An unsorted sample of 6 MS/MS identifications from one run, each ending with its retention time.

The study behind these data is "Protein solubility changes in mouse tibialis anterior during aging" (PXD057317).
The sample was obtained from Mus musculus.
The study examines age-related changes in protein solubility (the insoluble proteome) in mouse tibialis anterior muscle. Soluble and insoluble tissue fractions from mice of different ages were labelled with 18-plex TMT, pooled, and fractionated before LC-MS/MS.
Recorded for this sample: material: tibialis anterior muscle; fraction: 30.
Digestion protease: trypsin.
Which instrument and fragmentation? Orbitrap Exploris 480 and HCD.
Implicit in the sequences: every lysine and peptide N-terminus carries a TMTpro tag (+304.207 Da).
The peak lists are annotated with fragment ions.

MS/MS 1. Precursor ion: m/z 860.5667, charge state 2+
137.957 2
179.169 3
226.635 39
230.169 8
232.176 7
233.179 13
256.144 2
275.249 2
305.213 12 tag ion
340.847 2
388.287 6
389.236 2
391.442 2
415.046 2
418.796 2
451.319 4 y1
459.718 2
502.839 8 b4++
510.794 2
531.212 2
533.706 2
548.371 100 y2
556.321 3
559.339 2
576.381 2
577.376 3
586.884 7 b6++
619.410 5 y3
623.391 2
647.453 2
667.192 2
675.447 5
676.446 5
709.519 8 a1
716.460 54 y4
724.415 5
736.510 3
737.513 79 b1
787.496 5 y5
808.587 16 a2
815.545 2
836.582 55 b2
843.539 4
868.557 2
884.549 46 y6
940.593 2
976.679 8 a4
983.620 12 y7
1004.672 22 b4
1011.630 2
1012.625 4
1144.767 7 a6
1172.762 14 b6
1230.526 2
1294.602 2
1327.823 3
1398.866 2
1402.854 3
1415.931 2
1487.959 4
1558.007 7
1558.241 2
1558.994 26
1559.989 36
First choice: KVPAPAPK, secure, 99%
RT (min): 48.0

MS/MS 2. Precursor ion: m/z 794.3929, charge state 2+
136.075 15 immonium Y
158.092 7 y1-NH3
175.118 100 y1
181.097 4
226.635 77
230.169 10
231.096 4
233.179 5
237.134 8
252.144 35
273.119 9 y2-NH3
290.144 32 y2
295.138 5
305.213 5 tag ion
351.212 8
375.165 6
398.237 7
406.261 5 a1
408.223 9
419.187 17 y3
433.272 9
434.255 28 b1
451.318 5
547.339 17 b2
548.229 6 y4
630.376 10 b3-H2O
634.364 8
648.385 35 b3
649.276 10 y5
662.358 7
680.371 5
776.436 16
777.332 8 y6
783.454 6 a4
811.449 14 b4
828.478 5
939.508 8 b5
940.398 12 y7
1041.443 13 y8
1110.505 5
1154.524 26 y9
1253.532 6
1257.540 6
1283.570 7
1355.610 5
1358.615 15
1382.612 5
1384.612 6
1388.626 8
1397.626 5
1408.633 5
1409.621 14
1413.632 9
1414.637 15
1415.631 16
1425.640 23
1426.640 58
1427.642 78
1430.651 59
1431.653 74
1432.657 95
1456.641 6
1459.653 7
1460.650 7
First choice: ELTYQTEEDR, secure, 99%
RT (min): 44.7

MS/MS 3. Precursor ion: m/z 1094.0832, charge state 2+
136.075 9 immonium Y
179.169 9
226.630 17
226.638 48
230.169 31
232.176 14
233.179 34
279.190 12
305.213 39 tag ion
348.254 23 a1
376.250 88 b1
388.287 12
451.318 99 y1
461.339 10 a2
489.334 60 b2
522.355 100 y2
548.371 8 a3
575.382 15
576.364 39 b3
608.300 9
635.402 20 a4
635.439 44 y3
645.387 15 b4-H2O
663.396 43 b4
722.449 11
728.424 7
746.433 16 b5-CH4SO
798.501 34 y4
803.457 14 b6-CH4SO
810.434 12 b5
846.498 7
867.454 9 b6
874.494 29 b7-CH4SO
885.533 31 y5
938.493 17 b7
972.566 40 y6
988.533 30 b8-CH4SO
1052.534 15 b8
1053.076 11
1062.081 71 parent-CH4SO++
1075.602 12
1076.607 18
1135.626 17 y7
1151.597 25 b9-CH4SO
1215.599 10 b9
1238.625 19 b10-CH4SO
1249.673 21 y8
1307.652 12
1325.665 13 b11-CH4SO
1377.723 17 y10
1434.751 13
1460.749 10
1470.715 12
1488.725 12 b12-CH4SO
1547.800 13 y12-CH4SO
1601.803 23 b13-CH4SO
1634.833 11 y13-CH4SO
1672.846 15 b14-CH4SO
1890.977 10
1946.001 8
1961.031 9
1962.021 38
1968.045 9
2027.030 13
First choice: ALSSM(+15.99)GANYSSYLAK, secure, 99%
RT (min): 88.8

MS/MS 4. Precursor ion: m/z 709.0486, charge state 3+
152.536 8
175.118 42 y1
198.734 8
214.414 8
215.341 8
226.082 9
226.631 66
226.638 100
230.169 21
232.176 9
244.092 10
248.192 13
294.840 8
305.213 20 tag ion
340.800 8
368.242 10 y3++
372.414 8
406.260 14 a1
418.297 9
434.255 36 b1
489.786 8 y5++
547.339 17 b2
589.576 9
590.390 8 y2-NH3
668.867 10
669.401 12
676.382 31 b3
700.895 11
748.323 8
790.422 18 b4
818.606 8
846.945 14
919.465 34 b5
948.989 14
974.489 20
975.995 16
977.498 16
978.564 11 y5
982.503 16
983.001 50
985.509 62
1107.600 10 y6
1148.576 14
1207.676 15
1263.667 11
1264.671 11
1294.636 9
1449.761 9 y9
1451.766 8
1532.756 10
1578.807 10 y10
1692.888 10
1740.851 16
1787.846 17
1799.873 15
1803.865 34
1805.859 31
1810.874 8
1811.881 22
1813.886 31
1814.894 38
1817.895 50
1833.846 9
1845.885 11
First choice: ELENEVENEQKR, secure, 99%
RT (min): 54.7

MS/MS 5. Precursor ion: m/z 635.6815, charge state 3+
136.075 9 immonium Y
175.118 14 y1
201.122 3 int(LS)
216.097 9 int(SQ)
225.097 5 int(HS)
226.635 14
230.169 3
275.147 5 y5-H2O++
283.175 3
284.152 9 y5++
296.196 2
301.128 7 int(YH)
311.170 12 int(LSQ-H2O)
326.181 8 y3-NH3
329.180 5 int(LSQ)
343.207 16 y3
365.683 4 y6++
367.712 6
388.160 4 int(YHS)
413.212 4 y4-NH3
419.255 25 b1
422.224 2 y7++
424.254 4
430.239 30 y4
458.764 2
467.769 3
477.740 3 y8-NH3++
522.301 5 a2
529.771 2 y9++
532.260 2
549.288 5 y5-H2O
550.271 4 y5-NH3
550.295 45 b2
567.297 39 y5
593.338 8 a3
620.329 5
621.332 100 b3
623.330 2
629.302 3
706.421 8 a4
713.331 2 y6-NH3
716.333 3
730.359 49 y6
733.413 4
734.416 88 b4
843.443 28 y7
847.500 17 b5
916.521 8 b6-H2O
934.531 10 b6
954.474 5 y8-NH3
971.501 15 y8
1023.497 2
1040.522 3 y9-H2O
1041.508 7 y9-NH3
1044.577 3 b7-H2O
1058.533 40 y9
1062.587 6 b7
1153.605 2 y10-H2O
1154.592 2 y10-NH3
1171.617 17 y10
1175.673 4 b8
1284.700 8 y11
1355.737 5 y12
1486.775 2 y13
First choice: NMALLSQLYHSPAR, secure, 99%
RT (min): 89.1

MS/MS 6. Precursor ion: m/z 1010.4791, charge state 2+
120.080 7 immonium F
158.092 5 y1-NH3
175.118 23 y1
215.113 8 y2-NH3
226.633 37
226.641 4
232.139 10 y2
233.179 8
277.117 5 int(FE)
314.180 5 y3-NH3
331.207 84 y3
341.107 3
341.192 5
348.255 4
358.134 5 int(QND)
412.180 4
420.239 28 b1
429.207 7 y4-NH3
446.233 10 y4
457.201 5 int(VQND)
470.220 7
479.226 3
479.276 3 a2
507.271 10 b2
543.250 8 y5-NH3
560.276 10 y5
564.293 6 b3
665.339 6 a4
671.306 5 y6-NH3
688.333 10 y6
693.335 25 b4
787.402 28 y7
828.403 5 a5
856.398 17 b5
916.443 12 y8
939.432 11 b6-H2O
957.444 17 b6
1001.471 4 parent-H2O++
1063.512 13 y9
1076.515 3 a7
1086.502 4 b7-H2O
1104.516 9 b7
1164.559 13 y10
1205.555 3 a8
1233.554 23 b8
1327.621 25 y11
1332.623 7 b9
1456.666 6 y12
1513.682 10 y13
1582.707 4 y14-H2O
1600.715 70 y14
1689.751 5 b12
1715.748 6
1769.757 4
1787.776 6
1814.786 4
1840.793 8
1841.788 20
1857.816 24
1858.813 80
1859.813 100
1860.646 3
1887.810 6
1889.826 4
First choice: DSGEYTFEVQNDVGR, secure, 99%
RT (min): 80.5